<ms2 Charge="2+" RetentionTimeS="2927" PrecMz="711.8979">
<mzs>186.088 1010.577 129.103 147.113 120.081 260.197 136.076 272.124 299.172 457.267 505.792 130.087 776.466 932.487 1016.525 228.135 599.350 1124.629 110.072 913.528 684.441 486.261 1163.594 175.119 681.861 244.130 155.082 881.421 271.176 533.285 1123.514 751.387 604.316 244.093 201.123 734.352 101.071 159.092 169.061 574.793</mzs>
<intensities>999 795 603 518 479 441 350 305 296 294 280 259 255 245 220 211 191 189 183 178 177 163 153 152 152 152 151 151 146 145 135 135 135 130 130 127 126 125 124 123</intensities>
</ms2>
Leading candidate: ANINPHNLAAFLK, probability 99%
Intensity explained: 68% | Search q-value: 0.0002 | Precursor neutral mass: 1421.781 Da | Order not shown by the fragments: A1-N2, N7-A10
Annotated peaks: H immonium 110.072 | F immonium 120.081 | y1-H2O 129.103 | y1-NH3 130.087 | y1 147.113 | b2-NH3 169.061 | b2 186.088 | internal NI 228.135 | y2 260.197 | a3 271.176 | b3 299.172 | y8++ 457.267 | y9++ 505.792 | internal PHNLA 533.285 | internal PHNLAA 604.316 | y7 776.466 | y8 913.528 | y9 1010.577 | b10 1016.525 | y10 1124.629 | b11 1163.594

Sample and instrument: The sample was prepared from Actinia fragacea. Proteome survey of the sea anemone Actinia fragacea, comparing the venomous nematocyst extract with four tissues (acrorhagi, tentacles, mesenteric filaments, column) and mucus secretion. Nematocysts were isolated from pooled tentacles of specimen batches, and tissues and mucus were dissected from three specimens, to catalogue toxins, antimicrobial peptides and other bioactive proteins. The protein sample was treated with trypsin for digestion. Instrument: Q Exactive HF (fragmentation by HCD).